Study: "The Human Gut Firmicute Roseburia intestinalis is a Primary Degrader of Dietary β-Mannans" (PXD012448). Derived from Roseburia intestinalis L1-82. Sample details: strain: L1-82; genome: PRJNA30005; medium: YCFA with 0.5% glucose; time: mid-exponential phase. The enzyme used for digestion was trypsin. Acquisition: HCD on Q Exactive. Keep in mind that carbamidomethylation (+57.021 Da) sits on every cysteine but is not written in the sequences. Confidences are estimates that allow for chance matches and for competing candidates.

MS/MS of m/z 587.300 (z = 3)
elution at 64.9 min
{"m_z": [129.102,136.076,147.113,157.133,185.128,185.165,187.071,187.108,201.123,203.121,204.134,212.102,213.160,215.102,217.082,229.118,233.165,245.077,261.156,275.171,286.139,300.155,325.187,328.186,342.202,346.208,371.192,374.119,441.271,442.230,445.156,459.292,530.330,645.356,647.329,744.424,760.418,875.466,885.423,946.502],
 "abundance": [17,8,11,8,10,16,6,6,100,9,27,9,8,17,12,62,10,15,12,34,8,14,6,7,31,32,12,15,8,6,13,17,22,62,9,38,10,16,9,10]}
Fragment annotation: 201.123 = a2+; 229.118 = b2+; 645.356 = y7+; 744.424 = y8+; 275.171 = y3+; 346.208 = y4+; 342.202 = b3+; 204.134 = y2+; 530.330 = y6+; 459.292 = y5+; 129.102 = y1-H2O+; 215.102 = internal VD; 185.165 = internal LV-CO; 875.466 = y9+; 374.119 = internal DEE; 245.077 = internal DE; 300.155 = internal DAL; 445.156 = internal DEEA; 217.082 = internal DE-CO; 371.192 = internal DALA; 147.113 = y1+; 946.502 = y10+; 185.128 = internal AL; 885.423 = b8+; 286.139 = internal VDA; 441.271 = b4+; 157.133 = internal AL-CO; 213.160 = internal LV; 328.186 = internal LVD; 187.108 = y2-NH3+; 187.071 = internal DA
Top candidate: DLLVDEEAMVDALAAGK 0.99
Elemental formula: C75H126N18O28S; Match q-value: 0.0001; Source protein: D-3-phosphoglycerate dehydrogenase (pdxB, C7GAG3); Residues whose order the peaks leave open: D1-L2, D5-E7